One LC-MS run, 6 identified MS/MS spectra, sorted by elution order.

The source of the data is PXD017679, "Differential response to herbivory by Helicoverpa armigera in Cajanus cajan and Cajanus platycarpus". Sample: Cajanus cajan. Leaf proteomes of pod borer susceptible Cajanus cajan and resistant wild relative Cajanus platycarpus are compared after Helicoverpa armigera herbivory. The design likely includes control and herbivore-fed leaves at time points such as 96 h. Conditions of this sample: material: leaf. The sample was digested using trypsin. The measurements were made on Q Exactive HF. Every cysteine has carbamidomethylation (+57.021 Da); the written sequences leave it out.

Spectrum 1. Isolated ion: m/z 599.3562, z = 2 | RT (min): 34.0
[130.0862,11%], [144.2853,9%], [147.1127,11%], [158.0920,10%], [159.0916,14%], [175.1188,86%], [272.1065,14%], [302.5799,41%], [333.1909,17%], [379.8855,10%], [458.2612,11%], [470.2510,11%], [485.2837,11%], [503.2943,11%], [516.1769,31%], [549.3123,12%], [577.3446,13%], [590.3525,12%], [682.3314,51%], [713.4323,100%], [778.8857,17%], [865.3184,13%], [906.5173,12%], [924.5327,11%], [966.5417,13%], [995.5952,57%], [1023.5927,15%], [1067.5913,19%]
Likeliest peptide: ITNRPLAGTVR 90%
Organism: Cajanus cajan; Order taken from the database: I1-R4, P5-L6, A7-T9
Ion assignments:
713.4323  y7
175.1188  y1
995.5952  a10
1067.5913  y10-NH3
1023.5927  b10
966.5417  y9-NH3
906.5173  b9-H2O
590.3525  p-H2O++
924.5327  b9
485.2837  b4
503.2943  y5
158.0920  y1-NH3

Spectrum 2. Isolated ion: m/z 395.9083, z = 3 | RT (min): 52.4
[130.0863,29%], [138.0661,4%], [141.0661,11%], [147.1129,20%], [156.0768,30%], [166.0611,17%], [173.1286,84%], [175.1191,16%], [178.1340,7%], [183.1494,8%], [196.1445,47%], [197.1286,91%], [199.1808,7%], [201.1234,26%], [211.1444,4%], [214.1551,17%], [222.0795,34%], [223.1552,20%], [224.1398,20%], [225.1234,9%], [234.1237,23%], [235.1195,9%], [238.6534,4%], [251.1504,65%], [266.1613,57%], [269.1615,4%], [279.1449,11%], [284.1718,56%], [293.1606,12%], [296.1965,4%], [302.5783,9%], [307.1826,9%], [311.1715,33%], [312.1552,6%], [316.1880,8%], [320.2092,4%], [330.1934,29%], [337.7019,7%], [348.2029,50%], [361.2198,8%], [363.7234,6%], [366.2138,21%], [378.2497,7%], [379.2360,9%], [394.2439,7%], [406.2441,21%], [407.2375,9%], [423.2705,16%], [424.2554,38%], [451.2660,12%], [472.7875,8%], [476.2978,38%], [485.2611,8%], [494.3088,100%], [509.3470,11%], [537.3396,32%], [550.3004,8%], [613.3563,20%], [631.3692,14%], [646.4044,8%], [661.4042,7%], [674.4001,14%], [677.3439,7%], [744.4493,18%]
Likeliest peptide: QLSILHPLHK 99%
Organism: Cajanus cajan; Order taken from the database: Q1-L2, S3-I4, P7-L8
Ion assignments:
494.3088  y4
266.1613  y2-H2O
284.1718  y2
348.2029  internal LHP
476.2978  y4-H2O
424.2554  b4-H2O
311.1715  b3-H2O
537.3396  b5-H2O
130.0863  y1-NH3
147.1129  y1
224.1398  b2-H2O
744.4493  y6
214.1551  a2
674.4001  b6-H2O
631.3692  y5
451.2660  internal SILH
225.1234  b2-NH3
485.2611  internal HPLH
472.7875  y8++
316.1880  y5++
337.7019  b6-H2O++
312.1552  b3-NH3

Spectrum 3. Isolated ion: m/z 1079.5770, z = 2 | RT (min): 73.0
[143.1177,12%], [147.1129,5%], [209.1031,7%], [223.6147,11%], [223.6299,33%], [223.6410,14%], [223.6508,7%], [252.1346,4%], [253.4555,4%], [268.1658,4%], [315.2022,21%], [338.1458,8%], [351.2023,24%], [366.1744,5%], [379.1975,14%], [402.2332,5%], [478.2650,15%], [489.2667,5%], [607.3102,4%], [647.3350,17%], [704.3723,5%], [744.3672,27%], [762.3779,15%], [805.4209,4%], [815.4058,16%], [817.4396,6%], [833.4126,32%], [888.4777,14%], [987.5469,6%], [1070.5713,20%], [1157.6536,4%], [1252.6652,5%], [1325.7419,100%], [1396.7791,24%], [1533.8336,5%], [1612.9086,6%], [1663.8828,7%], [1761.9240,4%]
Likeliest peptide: EPAVVEHAPAGLVAGLSASSPAK 99%
Organism: Cajanus cajan; Order taken from the database: E1-E6, P9-A10, G11-L12, G15-L16, S17-A18, P21-A22
Ion assignments:
1325.7419  y15
833.4126  b8
744.3672  b7-H2O
1396.7791  y16
315.2022  y3
1070.5713  p-H2O++
647.3350  y7
815.4058  b8-H2O
762.3779  b7
478.2650  b5-H2O
379.1975  b4-H2O
888.4777  y10
338.1458  internal EHA
209.1031  internal HA
987.5469  y11
817.4396  y9
147.1129  y1
402.2332  y4
1533.8336  y17
1252.6652  b13-H2O
366.1744  internal VEH
489.2667  y5
1157.6536  y13
805.4209  a8
607.3102  b6-H2O
268.1658  internal PAV

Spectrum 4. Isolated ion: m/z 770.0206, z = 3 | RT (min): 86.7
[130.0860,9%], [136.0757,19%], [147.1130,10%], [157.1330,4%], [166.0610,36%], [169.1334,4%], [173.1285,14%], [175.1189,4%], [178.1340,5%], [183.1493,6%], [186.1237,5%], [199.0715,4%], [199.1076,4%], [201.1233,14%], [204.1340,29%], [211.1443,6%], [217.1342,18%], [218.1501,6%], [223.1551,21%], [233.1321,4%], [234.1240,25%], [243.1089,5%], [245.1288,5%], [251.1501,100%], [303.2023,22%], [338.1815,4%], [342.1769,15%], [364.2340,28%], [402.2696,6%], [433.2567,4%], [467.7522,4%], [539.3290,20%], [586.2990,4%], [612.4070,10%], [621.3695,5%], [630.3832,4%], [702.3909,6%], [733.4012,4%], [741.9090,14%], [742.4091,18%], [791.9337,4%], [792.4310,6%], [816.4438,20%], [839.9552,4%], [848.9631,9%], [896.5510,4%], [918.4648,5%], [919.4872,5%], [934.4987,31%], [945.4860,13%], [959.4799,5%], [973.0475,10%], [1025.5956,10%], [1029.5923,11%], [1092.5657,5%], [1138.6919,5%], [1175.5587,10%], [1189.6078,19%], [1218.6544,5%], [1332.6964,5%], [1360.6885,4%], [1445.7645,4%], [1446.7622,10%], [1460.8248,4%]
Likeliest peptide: VNQMIEDCEPFEGEALLDAK 90%
Organism: Cajanus cajan; Order taken from the database: V1-Q3, M4-I5, E6-E9, G13-E14, A15-D18
Ion assignments:
816.4438  y8
1189.6078  y11
342.1769  b3
201.1233  y2-NH3
945.4860  y9
147.1130  y1
130.0860  y1-NH3
218.1501  y2
1092.5657  y10
186.1237  a2
630.3832  y6
586.2990  b5
Further peaks fit a co-eluting peptide: IHLSLVANPSHLEAVNPLVVGK, charge 3, m/z 769.78; its peaks: y2 204.1340, b2 251.1501, y3 303.2023, b3 364.2340, y4 402.2696, y6 612.4070, y9 896.5510, y10 1025.5956

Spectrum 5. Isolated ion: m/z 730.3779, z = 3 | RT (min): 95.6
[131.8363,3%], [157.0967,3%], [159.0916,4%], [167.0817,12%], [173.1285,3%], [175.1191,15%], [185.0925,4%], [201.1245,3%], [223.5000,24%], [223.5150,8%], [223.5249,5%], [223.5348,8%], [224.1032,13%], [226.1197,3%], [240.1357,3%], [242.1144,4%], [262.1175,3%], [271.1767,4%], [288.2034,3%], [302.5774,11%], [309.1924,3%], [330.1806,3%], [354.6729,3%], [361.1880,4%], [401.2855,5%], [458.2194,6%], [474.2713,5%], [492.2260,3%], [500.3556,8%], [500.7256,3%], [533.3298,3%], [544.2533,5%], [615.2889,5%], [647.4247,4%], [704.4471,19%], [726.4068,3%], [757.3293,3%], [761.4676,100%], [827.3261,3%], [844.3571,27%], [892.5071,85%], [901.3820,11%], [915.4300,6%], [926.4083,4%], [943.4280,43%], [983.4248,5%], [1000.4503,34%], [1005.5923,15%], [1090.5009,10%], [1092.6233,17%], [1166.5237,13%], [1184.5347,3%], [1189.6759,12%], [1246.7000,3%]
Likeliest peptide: VSGYHADNVGPSIMGGFVLIR 99%
Organism: Cajanus cajan; Order taken from the database: V1-H5, D7-N8
Ion assignments:
761.4676  y7
892.5071  y8
943.4280  b9
1000.4503  b10
844.3571  b8
704.4471  y6
1092.6233  y10
1005.5923  y9
175.1191  y1
224.1032  internal GPS-H2O
1166.5237  b12-H2O
1189.6759  y11
167.0817  internal PS-H2O
500.3556  y4
915.4300  a9
983.4248  b10-NH3
401.2855  y3
615.2889  b6
544.2533  b5
185.0925  internal PS
242.1144  internal GPS
926.4083  b9-NH3
647.4247  y5
361.1880  internal GGFV
271.1767  y2-NH3
827.3261  b8-NH3
288.2034  y2
1246.7000  y12
1184.5347  b12
173.1285  internal SI-CO
201.1245  internal SI
226.1197  b3-H2O
500.7256  b10++
262.1175  internal GGF
157.0967  internal VG

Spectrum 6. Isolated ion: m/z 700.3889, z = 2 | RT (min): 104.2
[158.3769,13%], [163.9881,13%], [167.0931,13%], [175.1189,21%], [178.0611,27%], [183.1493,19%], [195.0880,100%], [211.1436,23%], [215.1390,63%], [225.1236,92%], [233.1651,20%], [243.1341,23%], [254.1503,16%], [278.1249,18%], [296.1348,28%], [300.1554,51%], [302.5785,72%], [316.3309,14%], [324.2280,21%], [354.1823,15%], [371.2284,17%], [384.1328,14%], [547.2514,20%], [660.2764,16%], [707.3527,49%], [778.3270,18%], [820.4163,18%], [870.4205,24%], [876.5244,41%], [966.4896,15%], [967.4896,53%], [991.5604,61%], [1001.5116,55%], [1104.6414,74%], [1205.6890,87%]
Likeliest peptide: GHTLDQLLSFLR 90%
Organism: Cajanus cajan; Order taken from the database: G1-H2, Q6-L11
Ion assignments:
195.0880  b2
1205.6890  y10
1104.6414  y9
991.5604  y8
876.5244  y7
296.1348  b3
175.1189  y1
278.1249  b3-H2O
167.0931  a2